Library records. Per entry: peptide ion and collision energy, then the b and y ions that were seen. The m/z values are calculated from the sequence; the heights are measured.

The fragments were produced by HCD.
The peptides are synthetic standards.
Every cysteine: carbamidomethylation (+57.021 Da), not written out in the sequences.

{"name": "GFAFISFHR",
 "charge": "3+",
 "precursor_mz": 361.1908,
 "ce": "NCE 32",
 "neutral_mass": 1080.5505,
 "ms2": {"156.593": [20, "y2++"], "175.119": [430, "y1"], "205.097": [160, "b2"], "230.127": [20, "y3++"], "273.643": [40, "y4++"], "276.134": [20, "b3"], "312.178": [120, "y2"], "330.185": [40, "y5++"], "403.719": [20, "y6++"], "459.246": [170, "y3"], "546.278": [1000, "y4"], "659.362": [430, "y5"], "806.431": [40, "y6"]}}

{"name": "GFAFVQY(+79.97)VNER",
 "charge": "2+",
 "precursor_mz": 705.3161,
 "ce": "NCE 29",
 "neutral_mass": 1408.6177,
 "ms2": {"175.119": [80, "y1"], "205.097": [450, "b2"], "276.134": [890, "b3"], "304.162": [90, "y2"], "418.204": [130, "y3"], "423.203": [250, "b4"], "444.684": [160, "y6++"], "494.218": [220, "y7++"], "517.273": [210, "y4"], "522.271": [90, "b5"], "567.753": [130, "y8++"], "603.271": [50, "y9++"], "650.330": [20, "b6"], "676.805": [10, "y10++"], "760.303": [560, "y5"], "888.361": [900, "y6"], "893.359": [20, "b7"], "987.430": [1000, "y7"], "1134.498": [330, "y8"], "1205.535": [120, "y9"]}}

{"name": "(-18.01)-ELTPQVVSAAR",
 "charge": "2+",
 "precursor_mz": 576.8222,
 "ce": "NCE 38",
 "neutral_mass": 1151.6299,
 "ms2": {"175.119": [220, "y1"], "225.123": [70, "b2"], "246.156": [50, "y2"], "252.150": [10, "y5++"], "317.193": [90, "y3"], "326.171": [110, "b3"], "404.225": [640, "y4"], "414.240": [260, "y8++"], "503.294": [970, "y5"], "551.282": [40, "b5"], "602.362": [1000, "y6"], "650.351": [40, "b6"], "730.421": [470, "y7"], "827.473": [560, "y8"], "928.521": [20, "y9"]}}

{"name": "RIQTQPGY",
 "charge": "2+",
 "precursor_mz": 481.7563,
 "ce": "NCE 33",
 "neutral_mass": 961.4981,
 "ms2": {"182.081": [140, "y1"], "239.103": [80, "y2"], "250.153": [20, "b4++"], "270.192": [40, "b2"], "336.155": [670, "y3"], "398.251": [140, "b3"], "499.299": [150, "b4"], "627.357": [1000, "b5"], "781.432": [180, "b7"]}}

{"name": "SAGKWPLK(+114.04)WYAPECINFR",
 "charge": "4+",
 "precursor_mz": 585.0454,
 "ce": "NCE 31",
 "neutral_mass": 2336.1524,
 "ms2": {"159.076": [350, "b2"], "175.119": [160, "y1"], "216.098": [40, "b3"], "314.166": [120, "b6++"], "322.187": [130, "y2"], "344.193": [150, "b4"], "355.176": [90, "y5++"], "436.230": [980, "y3"], "468.224": [980, "y7++"], "503.742": [130, "y8++"], "530.272": [440, "b5"], "549.314": [880, "y4"], "584.817": [330, "b9++"], "627.325": [140, "b6"], "665.330": [50, "y14+++"], "666.348": [90, "b10++"], "701.867": [260, "b11++"], "709.345": [1000, "y5"], "740.409": [200, "b7"], "799.383": [140, "y11++"], "814.915": [130, "b13++"], "838.388": [340, "y6"], "894.930": [70, "b14++"], "904.451": [80, "y13++"], "935.440": [970, "y7"], "982.547": [140, "b8"], "1006.477": [190, "y8"], "1169.541": [100, "y9"], "1402.727": [70, "b11"]}}

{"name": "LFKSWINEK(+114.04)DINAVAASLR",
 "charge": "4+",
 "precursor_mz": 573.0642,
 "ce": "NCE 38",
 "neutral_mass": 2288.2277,
 "ms2": {"175.119": [120, "y1"], "261.160": [40, "b2"], "288.203": [30, "y2"], "375.235": [140, "y3"], "389.255": [20, "b3"], "446.272": [270, "y4"], "476.287": [40, "b4"], "515.288": [40, "y10++"], "517.309": [1000, "y5"], "616.378": [170, "y6"], "662.366": [70, "b5"], "687.415": [60, "y7"], "775.450": [60, "b6"], "801.458": [50, "y8"], "889.493": [20, "b7"], "914.542": [20, "y9"], "1018.536": [20, "b8"], "1029.569": [20, "y10"]}}

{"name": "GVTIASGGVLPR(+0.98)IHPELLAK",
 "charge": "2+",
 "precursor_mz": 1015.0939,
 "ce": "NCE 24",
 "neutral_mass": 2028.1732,
 "ms2": {"218.150": [30, "y2"], "258.145": [50, "b3"], "331.234": [40, "y3"], "371.229": [40, "b4"], "442.266": [80, "b5"], "529.298": [50, "b6"], "643.341": [50, "b8"], "670.413": [300, "y6"], "742.409": [400, "b9"], "794.464": [100, "y15++"], "807.472": [220, "y7"], "829.983": [100, "y16++"], "855.493": [390, "b10"], "886.525": [110, "y17++"], "920.556": [100, "y8"], "937.049": [100, "y18++"], "942.041": [50, "b19++"], "1174.694": [1000, "y10"], "1222.715": [50, "b13"], "1287.778": [390, "y11"], "1359.774": [130, "b14"], "1443.868": [100, "y13"], "1500.890": [130, "y14"], "1587.922": [100, "y15"]}}

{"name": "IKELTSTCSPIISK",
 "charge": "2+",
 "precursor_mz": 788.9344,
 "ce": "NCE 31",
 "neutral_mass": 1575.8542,
 "ms2": {"147.113": [160, "y1"], "234.145": [630, "y2"], "242.186": [510, "b2"], "347.229": [330, "y3"], "371.229": [670, "b3"], "484.313": [180, "b4"], "557.366": [430, "y5"], "559.282": [30, "b10++"], "585.361": [130, "b5"], "615.824": [20, "b11++"], "644.398": [190, "y6"], "672.393": [70, "b6"], "732.392": [650, "y13++"], "773.440": [30, "b7"], "804.428": [230, "y7"], "905.476": [320, "y8"], "933.471": [50, "b8"], "992.508": [790, "y9"], "1020.503": [130, "b9"], "1093.556": [1000, "y10"], "1117.556": [30, "b10"], "1206.640": [560, "y11"], "1230.640": [240, "b11"], "1335.682": [980, "y12"], "1343.724": [160, "b12"], "1430.756": [20, "b13"]}}

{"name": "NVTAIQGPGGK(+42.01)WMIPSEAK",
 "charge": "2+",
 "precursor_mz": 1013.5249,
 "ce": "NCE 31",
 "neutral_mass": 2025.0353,
 "ms2": {"147.113": [80, "y1"], "214.119": [260, "b2"], "218.150": [50, "y2"], "315.166": [50, "b3"], "386.203": [200, "b4"], "434.225": [50, "y4"], "499.287": [60, "b5"], "531.277": [1000, "y5"], "644.361": [140, "y6"], "775.402": [40, "y7"], "961.481": [90, "y8"], "1342.682": [160, "y12"], "1399.704": [320, "y13"], "1527.762": [40, "y14"]}}

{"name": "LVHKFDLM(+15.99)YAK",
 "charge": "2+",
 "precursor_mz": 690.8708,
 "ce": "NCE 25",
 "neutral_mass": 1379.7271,
 "ms2": {"147.113": [60, "y1"], "213.160": [30, "b2"], "218.150": [40, "y2"], "350.219": [320, "b3"], "381.213": [50, "y3"], "478.314": [130, "b4"], "500.768": [10, "b8++"], "516.265": [30, "y8++"], "528.249": [20, "y4"], "582.299": [20, "b9++"], "584.795": [1000, "y9++"], "617.818": [90, "b10++"], "625.382": [30, "b5"], "634.329": [90, "y10++"], "641.333": [80, "y5"], "740.409": [60, "b6"], "756.360": [70, "y6"], "853.493": [10, "b7"], "903.428": [300, "y7"], "1000.528": [30, "b8"], "1031.523": [210, "y8"], "1163.592": [30, "b9"], "1168.582": [60, "y9"], "1234.629": [40, "b10"]}}